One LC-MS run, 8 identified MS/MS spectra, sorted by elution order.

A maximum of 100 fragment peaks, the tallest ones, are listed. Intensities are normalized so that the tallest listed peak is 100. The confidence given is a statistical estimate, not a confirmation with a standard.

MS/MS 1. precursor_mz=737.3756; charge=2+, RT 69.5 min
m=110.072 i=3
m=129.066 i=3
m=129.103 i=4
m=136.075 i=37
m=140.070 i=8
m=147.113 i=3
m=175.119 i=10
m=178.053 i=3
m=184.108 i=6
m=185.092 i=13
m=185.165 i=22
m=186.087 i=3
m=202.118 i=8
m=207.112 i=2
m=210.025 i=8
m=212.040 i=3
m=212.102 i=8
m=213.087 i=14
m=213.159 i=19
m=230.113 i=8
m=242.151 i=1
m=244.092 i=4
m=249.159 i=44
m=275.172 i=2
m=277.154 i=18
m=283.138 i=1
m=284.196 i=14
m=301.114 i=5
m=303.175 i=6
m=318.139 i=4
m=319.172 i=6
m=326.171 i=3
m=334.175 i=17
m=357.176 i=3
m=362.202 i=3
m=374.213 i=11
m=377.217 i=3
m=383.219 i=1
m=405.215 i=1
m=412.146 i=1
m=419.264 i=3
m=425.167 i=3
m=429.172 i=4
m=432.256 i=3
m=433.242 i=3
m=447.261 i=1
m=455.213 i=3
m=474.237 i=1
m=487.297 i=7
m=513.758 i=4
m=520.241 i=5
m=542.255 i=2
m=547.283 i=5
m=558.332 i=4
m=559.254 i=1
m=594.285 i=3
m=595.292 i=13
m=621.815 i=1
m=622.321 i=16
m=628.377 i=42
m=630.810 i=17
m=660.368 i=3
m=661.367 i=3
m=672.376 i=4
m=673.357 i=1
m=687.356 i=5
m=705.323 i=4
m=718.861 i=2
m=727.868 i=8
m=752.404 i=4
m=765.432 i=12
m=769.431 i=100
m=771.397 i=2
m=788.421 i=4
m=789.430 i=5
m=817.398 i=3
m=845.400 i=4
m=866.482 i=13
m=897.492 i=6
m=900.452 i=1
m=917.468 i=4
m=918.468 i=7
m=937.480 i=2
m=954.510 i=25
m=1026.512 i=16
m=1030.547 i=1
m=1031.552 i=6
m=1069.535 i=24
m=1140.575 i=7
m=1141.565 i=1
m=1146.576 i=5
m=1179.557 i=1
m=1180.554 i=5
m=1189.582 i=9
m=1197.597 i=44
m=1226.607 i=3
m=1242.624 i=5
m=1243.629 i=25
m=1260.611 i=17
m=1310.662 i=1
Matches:
1. YLGADGQPNALAQR, probability 99%
Elemental formula: C63H100N20O21
Peaks accounted for:
769.431 y7
249.159 a2
1197.597 y12
136.075 imm(Y)
954.510 y9
1069.535 y10
277.154 b2
334.175 b3
374.213 y3
175.119 y1
212.102 int(PN)
1140.575 y11
487.297 y4
184.108 int(PN-CO)
897.492 y8
303.175 y2
301.114 int(DGQ)
520.241 b5
752.404 y7-NH3
672.376 y6
558.332 y5
705.323 b7
244.092 int(GAD)
357.176 int(LGAD)
377.217 a4
186.087 int(GQ)
129.066 int(GA)
937.480 y9-NH3
405.215 b4
242.151 int(LGA)
283.138 int(GQP)
559.254 b6-H2O
Another precursor seems to contribute: QTPDLEQLNASQK (2+), giving y1 147.113, b2 230.113, y2 275.172, y3 362.202, y4 433.242, y5 547.283, y6 660.368, y7 788.421, y8 917.468, y9 1030.547, y11 1242.624

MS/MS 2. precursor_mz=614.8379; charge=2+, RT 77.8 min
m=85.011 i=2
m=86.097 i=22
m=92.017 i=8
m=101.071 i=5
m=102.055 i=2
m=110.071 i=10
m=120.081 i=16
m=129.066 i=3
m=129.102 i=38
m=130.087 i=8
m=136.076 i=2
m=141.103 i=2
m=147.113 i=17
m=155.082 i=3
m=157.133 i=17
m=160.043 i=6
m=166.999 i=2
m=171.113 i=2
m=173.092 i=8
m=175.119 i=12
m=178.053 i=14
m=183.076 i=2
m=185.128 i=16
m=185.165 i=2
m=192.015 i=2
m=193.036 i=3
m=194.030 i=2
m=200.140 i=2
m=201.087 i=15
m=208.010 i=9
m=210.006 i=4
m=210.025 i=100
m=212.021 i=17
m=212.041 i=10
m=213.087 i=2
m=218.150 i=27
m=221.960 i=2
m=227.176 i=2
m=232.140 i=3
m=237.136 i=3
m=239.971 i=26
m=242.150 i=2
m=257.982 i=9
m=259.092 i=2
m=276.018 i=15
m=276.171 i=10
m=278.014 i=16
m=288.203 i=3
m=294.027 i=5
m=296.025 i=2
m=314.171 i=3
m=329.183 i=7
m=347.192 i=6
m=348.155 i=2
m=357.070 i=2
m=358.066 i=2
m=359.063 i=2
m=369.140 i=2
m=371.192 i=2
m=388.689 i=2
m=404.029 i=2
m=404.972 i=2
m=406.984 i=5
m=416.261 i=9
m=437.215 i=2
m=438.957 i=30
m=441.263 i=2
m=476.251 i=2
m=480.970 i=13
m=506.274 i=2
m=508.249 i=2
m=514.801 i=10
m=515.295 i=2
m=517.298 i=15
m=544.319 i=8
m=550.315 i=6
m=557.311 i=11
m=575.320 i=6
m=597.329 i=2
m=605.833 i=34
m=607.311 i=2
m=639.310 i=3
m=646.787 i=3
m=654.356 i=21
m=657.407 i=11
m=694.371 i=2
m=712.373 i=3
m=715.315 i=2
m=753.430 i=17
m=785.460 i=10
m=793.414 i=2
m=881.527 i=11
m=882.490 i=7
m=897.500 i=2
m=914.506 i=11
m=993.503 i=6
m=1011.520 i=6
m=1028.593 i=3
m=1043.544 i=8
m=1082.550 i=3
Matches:
1. EAFKVHGIEAK, probability 99%
Elemental formula: C56H89N15O16
Protein match: Dihydrolipoyl dehydrogenase (lpdG, Q9I3D1)
Peaks accounted for:
129.102 y1-H2O
605.833 prec-H2O++
218.150 y2
86.097 imm(L/I)
654.356 y6
753.430 y7
147.113 y1
120.081 imm(F)
517.298 y5
201.087 b2
557.311 b5-H2O
881.527 y8
110.071 imm(H)
514.801 y9++
173.092 a2
130.087 y1-NH3
882.490 b8
329.183 y3-H2O
575.320 b5
550.315 y10++
347.192 y3
1011.520 b9
993.503 b9-H2O
712.373 b6
314.171 int(IEA)
1028.593 y9
1082.550 b10
437.215 int(HGIE)
200.140 y2-H2O
694.371 b6-H2O
102.055 a1
476.251 b4
371.192 int(GIEA)
506.274 b9++
183.076 b2-H2O
441.263 y8++
348.155 b3

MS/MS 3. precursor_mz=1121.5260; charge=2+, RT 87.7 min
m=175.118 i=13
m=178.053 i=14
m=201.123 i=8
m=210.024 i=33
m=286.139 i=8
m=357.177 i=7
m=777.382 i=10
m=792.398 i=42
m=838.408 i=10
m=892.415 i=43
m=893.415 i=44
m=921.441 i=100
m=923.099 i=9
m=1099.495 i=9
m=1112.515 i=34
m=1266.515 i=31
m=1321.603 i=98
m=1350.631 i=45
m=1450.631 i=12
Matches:
1. SIQEYRDSAGVDEGMAGLSTR, probability 90%
Elemental formula: C91H148N28O36S
Protein match: PrkA AAA domain-containing protein (PA0588, Q9I5U9)
Peaks accounted for:
921.441 y9
1321.603 b12
1350.631 y14
893.415 b7 isotope
892.415 b7
792.398 y8
1112.515 prec-H2O++
175.118 y1
1450.631 b13
777.382 b6
201.123 b2

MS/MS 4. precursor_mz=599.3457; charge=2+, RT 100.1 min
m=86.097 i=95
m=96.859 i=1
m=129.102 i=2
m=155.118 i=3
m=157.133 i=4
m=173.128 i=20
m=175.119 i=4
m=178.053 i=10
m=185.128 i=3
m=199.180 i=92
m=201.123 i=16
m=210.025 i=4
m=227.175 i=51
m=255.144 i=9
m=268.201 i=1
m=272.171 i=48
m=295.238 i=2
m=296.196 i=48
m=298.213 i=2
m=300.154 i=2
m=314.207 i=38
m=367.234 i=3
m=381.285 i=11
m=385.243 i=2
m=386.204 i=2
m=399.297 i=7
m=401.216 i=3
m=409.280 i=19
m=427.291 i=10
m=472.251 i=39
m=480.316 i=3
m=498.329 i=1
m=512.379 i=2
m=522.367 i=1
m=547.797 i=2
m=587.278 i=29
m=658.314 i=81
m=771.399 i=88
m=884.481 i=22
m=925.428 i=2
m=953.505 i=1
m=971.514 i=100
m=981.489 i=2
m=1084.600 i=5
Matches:
1. LLSIIADAEPR, probability 99%
Elemental formula: C53H92N14O17
Protein match: PvdL (pvdL, Q9I157)
Peaks accounted for:
971.514 y9
86.097 imm(L/I)
199.180 a2
771.399 y7
658.314 y6
227.175 b2
272.171 y2
296.196 b3-H2O
472.251 y4
314.207 b3
587.278 y5
884.481 y8
173.128 int(LS-CO)
409.280 b4-H2O
201.123 int(LS)
427.291 b4
255.144 y2-NH3
399.297 a4
1084.600 y10
175.119 y1
157.133 int(IA-CO)
185.128 int(IA)
401.216 y3
386.204 y7++
385.243 int(SIIA)
300.154 int(IAD)
298.213 int(IIA)
953.505 y9-H2O
522.367 b5-H2O

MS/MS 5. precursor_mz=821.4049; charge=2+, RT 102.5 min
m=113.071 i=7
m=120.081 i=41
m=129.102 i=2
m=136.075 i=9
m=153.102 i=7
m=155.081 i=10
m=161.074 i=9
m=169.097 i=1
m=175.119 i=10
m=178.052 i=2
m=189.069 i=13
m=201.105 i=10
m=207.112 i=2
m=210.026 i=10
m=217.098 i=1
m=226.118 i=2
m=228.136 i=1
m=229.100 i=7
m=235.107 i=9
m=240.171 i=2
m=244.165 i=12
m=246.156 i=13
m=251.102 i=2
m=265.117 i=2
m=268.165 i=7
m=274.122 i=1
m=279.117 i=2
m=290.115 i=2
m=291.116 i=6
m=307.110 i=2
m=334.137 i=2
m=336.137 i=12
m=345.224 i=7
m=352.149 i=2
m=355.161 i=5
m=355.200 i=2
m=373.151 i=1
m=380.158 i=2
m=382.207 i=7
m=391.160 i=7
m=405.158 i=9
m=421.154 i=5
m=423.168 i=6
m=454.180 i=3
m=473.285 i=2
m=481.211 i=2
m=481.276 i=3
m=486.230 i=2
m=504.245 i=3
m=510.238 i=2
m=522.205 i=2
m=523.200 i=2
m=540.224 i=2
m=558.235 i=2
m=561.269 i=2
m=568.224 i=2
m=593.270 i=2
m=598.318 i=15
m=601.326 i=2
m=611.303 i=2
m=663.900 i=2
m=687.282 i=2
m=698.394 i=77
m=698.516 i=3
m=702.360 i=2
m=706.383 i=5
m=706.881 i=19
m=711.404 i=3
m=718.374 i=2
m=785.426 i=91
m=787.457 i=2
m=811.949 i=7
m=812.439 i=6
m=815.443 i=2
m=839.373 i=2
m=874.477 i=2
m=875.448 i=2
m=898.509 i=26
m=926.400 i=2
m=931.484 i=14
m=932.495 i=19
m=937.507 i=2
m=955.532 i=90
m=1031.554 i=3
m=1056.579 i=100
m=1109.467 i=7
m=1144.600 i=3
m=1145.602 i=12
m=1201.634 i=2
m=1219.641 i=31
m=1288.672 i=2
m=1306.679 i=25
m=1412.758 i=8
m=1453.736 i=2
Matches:
1. GMFSYTGLSPQQVAR, probability 99%
Elemental formula: C72H112N20O22S
Protein match: Aromatic-amino-acid aminotransferase (phhC, P43336)
Peaks accounted for:
1056.579 y10
785.426 y7
955.532 y9
698.394 y6
120.081 imm(F)
1219.641 y11
898.509 y8
1306.679 y12
189.069 b2
246.156 y2
336.137 b3
175.119 y1
161.074 a2
136.075 imm(Y)
405.158 b4-H2O
235.107 int(FS)
345.224 y3
423.168 b4
718.374 y13-H2O++
279.117 int(MF)
1453.736 y13
473.285 y4
251.102 int(SY)
1288.672 y12-H2O
926.400 b9-H2O
839.373 b8-H2O
687.282 b6
334.137 int(SYT-H2O)
226.118 int(PQ)
265.117 int(YT)
207.112 int(FS-CO)
568.224 b5-H2O
355.200 int(GLSP)
1201.634 y11-H2O
352.149 int(SYT)
228.136 int(QV)
217.098 int(FS-H2O)

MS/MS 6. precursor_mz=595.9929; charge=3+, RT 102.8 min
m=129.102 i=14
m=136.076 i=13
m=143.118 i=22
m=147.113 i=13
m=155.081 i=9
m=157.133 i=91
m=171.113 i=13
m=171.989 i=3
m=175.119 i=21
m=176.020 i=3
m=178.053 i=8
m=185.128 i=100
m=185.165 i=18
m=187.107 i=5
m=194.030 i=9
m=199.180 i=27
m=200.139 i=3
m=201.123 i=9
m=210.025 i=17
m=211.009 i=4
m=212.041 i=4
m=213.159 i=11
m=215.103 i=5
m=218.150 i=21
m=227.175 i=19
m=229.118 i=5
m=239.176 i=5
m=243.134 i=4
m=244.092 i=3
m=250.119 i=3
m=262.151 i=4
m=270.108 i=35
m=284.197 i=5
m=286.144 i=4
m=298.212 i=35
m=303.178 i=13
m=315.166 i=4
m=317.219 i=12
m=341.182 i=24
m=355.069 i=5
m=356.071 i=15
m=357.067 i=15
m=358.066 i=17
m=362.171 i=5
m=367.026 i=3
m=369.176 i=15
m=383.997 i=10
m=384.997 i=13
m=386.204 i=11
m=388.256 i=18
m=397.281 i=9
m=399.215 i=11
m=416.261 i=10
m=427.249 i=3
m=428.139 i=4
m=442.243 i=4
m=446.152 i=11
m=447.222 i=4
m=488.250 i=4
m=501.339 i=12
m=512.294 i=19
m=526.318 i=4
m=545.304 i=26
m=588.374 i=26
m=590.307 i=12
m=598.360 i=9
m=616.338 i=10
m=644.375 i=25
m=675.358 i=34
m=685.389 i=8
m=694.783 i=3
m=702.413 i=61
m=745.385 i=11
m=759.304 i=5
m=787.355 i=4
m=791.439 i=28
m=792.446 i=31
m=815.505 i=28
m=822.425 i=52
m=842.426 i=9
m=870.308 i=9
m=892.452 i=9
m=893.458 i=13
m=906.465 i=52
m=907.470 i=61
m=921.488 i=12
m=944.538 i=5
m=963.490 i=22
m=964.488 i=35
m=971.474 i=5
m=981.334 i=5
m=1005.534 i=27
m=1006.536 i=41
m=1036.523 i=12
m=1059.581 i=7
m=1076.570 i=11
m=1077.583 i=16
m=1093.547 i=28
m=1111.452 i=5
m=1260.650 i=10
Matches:
1. AILVESNDELNSLAVAK, probability 99%
Elemental formula: C77H132N20O28
Protein match: Electron transfer flavoprotein subunit beta (etfB, Q9HZP6)
Peaks accounted for:
185.128 b2
157.133 a2
702.413 y7
298.212 b3
815.505 y8
588.374 y6
218.150 y2
388.256 y4
129.102 y1-H2O
147.113 y1
501.339 y5
317.219 y3
446.152 int(ESND)
386.204 int(NSLA)
1260.650 y12
397.281 b4
842.426 b8
201.123 y2-NH3
685.389 y7-NH3
1059.581 y10
284.197 int(LAV)
944.538 y9
971.474 b9
315.166 int(LNS)
526.318 b5
200.139 y2-H2O

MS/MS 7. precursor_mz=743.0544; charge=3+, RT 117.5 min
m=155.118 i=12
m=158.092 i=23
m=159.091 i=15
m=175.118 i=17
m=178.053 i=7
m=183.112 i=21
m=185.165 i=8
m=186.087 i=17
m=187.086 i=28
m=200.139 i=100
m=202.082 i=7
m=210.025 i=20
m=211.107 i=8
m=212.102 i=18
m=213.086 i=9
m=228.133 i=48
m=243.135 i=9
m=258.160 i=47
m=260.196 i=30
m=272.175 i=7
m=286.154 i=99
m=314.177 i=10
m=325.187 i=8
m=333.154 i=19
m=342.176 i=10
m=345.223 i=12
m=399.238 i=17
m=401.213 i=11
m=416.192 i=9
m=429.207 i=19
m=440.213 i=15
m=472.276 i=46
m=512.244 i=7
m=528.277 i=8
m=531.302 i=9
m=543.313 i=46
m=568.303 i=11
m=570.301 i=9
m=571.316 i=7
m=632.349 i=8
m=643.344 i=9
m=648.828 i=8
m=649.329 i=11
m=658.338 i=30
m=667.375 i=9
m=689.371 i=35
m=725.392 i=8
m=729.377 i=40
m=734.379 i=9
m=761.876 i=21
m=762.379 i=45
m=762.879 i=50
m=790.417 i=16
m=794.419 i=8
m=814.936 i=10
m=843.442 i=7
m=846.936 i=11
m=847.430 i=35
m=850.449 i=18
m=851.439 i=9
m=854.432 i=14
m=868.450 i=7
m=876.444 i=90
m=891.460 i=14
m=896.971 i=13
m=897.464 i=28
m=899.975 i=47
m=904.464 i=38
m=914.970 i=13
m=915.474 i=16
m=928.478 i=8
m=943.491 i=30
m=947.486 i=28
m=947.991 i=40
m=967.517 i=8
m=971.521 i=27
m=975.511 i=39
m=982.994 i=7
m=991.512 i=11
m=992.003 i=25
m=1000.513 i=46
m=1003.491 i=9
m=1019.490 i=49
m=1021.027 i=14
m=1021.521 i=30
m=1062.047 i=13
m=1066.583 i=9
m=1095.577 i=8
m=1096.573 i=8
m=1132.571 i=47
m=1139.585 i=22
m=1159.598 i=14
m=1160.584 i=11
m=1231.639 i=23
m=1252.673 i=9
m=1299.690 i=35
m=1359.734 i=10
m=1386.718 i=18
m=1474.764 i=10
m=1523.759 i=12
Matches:
1. NLNSPNLDKVIDNTGTWGIR, probability 99%
Elemental formula: C96H155N29O32
Protein match: PhoP/Q and low Mg2+ inducible outer membrane protein H1 (oprH, G3XD11)
Peaks accounted for:
200.139 a2
1019.490 y9
228.133 b2
899.975 y16++
1132.571 y10
1000.513 y18++
729.377 y13-NH3++
904.464 y8
689.371 y6
943.491 y17++
992.003 y18-NH3++
158.092 y1-NH3
1231.639 y11
429.207 b4
175.118 y1
790.417 y7
440.213 int(PNLD)
159.091 imm(W)
891.460 y16-NH3++
345.223 y3
401.213 a4
991.512 y18-H2O++
568.303 int(PNLDK)
1474.764 y13
342.176 b3
1359.734 y12
667.375 int(PNLDKV)
851.439 y15++
531.302 y4
1096.573 b10 isotope
325.187 int(PNL)
211.107 b2-NH3
794.419 y14++
632.349 y5
1095.577 b10

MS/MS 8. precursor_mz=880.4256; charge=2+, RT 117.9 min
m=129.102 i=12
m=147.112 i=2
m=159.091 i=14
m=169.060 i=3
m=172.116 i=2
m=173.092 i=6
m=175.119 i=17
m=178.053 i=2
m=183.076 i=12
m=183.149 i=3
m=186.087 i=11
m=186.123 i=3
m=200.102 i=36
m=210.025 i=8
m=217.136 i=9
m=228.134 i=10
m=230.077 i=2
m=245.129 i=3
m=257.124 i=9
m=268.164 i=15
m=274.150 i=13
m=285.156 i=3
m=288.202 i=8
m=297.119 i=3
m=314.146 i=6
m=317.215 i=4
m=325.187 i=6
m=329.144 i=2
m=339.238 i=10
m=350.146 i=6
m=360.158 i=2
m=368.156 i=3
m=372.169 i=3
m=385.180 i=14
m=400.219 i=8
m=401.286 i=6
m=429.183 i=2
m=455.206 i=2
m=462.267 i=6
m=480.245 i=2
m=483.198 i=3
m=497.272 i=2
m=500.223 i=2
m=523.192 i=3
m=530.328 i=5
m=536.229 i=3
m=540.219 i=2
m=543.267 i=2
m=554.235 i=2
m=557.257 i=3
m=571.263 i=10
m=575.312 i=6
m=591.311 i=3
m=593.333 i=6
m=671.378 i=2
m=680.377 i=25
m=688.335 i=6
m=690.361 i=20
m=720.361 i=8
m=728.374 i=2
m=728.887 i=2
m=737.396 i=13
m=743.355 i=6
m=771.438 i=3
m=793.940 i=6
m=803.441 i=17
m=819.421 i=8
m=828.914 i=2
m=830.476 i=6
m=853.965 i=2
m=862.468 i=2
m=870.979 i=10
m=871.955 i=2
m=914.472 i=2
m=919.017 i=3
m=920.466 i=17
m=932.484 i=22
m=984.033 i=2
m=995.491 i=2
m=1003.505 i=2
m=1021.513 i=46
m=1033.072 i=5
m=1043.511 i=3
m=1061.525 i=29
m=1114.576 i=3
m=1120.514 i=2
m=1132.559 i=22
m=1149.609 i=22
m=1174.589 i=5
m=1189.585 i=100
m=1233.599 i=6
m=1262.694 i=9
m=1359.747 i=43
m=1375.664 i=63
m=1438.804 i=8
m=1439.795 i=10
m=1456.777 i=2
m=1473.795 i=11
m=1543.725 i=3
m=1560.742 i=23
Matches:
1. AQGQWGAEEIC[Carbamidomethyl]ELIR, probability 99%
Elemental formula: C75H118N22O25S
Protein match: PvdL (pvdL, Q9I157)
Peaks accounted for:
1189.585 y10
1375.664 y11
200.102 b2
1061.525 y8
1560.742 y13
932.484 y7
1132.559 y9
690.361 y5
803.441 y6
175.119 y1
159.091 imm(W)
385.180 b4
183.076 b2-NH3
186.087 int(QG)
571.263 b5
257.124 b3
288.202 y2
401.286 y3
688.335 y11++
314.146 int(QGQ)
743.355 y12-H2O++
530.328 y4
1043.511 y8-H2O
372.169 int(GQW)
368.156 b4-NH3
1543.725 y13-NH3
554.235 b5-NH3
914.472 y7-H2O
429.183 int(GQWG)
543.267 a5
500.223 int(QGQW)

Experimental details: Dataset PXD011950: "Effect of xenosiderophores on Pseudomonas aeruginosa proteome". This one is from Pseudomonas aeruginosa PAO1. Experimental condition: strain: PAO1; material: cell lysate; medium: iron-starvation medium. Cleavage enzyme: trypsin. For these measurements the instrument was Q Exactive.